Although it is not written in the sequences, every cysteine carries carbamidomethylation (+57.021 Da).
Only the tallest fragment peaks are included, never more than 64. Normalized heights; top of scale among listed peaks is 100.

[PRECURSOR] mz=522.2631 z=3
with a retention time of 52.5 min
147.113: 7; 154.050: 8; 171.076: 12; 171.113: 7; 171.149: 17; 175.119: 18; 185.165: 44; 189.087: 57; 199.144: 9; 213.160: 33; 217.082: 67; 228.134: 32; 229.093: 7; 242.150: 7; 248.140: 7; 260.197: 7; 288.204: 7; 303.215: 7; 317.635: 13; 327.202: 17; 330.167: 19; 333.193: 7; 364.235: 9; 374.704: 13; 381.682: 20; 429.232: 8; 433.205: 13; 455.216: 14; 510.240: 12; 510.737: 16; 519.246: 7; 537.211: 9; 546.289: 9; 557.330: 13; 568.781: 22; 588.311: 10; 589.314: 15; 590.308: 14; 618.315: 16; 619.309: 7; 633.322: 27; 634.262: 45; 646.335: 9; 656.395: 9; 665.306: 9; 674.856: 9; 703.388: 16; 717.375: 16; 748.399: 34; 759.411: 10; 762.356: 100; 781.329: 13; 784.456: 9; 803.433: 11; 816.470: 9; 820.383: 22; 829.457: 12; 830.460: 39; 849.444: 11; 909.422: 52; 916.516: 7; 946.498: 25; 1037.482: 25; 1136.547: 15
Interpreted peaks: no assignments
Match: no peptide assigned
Observed mass: 1563.767 Da

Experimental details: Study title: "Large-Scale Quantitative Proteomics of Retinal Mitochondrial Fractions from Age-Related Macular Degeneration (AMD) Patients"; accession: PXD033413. The biological material was derived from Homo sapiens. The sample: material: retinal pigment epithelium, organelle-enriched fraction; clinical group: early AMD (Minnesota Grading System stage 2). The proteins were cleaved with trypsin. Mass spectrometer used: Orbitrap Fusion Lumos.